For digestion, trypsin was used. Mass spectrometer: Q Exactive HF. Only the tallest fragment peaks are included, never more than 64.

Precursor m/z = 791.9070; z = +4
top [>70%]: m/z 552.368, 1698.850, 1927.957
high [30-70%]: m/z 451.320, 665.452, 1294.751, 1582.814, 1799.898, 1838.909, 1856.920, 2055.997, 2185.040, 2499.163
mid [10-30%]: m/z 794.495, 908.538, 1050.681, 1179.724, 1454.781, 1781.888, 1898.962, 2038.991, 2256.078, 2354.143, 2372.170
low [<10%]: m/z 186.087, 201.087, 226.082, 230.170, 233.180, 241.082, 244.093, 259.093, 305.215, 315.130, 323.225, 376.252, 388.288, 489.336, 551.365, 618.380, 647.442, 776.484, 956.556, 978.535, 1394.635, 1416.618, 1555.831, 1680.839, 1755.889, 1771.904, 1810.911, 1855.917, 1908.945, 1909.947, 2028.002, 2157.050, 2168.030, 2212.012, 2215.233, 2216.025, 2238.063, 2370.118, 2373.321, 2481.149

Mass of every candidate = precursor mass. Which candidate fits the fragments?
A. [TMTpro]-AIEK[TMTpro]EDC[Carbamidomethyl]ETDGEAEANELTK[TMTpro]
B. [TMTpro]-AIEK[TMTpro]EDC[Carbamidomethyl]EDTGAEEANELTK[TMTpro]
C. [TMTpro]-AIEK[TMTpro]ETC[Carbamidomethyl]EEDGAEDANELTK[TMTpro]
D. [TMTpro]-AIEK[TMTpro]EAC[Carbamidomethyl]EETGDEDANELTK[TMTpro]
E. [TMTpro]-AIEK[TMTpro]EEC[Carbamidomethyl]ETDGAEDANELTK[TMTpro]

Best fit: B
How many b and y ions does each candidate match? 14 for A, 16 for B, 10 for C, 10 for D and 10 for E.

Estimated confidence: confident
Fragment matches: 552.368 [y2], 1698.850 [b9], 1927.957 [b12], 1856.920 [b11], 451.320 [y1], 1799.898 [b10], 1582.814 [p^2], 665.452 [y3], 1294.751 [b6], 1838.909 [b11-H2O], 1454.781 [b7], 1179.724 [b5], 1050.681 [b4], 1781.888 [b10-H2O], 908.538 [y5], 794.495 [y4], 2038.991 [b13-H2O], 244.093 [int NE], 1909.947 [b12-H2O], 489.336 [b2], 305.215 [whole tag], 376.252 [b1], 259.093 [int EE], 2168.030 [b14-H2O], 618.380 [b3], 226.082 [int NE-H2O], 315.130 [int EAN], 201.087 [int AE], 776.484 [y4-H2O], 186.087 [int AN], 1680.839 [b9-H2O], 1771.904 [a10], 241.082 [int EE-H2O], 647.442 [y3-H2O]